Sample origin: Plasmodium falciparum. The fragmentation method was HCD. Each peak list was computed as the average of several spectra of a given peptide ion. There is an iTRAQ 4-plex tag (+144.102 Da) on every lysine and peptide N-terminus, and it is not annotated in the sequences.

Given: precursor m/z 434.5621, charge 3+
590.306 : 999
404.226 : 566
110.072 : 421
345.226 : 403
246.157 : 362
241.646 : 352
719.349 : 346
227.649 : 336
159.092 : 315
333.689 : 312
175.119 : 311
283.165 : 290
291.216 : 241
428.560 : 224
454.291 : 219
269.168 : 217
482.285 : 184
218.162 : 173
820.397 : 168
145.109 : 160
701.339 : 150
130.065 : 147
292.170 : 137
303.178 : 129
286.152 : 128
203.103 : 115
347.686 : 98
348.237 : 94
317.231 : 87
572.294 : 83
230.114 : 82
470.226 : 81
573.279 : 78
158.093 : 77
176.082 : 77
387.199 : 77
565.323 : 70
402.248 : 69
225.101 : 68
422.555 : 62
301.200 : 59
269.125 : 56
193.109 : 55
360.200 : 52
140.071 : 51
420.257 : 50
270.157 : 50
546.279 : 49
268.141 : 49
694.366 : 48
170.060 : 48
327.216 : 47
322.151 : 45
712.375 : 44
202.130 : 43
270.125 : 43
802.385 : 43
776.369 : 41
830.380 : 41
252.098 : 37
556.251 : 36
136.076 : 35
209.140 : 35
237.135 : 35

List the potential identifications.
{"TVHTEWTQR": "confident"}

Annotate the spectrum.
y4 590.306
y3 404.226
imm(H) 110.072
b2 345.226
b1 246.157
b3++ 241.646
y5 719.349
imm(W) 159.092
y1 175.119
b4-H2O++ 283.165
prec-H2O+++ 428.560
a3 454.291
b3 482.285
a1 218.162
y6 820.397
whole tag 145.109
y5-H2O 701.339
b4++ 292.170
y2 303.178
y2-NH3 286.152
b5-H2O++ 347.686
a2 317.231
y4-H2O 572.294
int TQ 230.114
y7-H2O++ 470.226
y4-NH3 573.279
y1-NH3 158.093
y3-NH3 387.199
b4-H2O 565.323
b5-H2O 694.366
b2-H2O 327.216
b5 712.375
y6-H2O 802.385
int VH-CO 209.140
int VH 237.135

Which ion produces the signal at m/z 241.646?
m/z 241.646 is assigned as b3++, that is, the first 3 residues (TVH), charge 2+.

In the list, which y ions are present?
y1, y2, y3, y4, y5 and y6.

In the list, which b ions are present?
b1, b2, b3, b4 and b5.